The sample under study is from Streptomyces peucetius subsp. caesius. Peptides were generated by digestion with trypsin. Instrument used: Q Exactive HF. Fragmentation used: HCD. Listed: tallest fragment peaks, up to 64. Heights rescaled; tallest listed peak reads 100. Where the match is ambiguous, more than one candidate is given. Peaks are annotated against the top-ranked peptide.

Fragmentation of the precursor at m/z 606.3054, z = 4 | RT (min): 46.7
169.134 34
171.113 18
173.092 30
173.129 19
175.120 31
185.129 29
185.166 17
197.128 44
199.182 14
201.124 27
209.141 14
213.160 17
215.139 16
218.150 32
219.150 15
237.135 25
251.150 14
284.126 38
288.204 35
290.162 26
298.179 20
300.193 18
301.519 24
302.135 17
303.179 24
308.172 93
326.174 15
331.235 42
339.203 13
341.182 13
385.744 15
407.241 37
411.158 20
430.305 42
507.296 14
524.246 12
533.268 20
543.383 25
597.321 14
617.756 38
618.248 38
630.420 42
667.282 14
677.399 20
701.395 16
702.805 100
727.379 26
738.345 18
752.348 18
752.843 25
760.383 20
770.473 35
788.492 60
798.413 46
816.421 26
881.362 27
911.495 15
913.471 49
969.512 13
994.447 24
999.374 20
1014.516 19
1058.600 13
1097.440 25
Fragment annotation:
ion	m/z
y2	218.150
y3	331.235
y4	430.305
y5	543.383
y6	630.420
y8	788.492
b2	171.113
b3	308.172
b4	407.241
b8	881.362
b9	994.447
b13 2+	702.805
b14 2+	752.348
y2-NH3	201.124
y8-H2O	770.473
y8-H2O 2+	385.744
b3-H2O	290.162
int SLV	300.193
b14 2+ isotope	752.843
Ranking:
- AVHVEDDDLHGTDVMGTSLVLAK, probability 0.99
Elemental formula: C103H168N28O37S; Precursor neutral mass: 2421.192 Da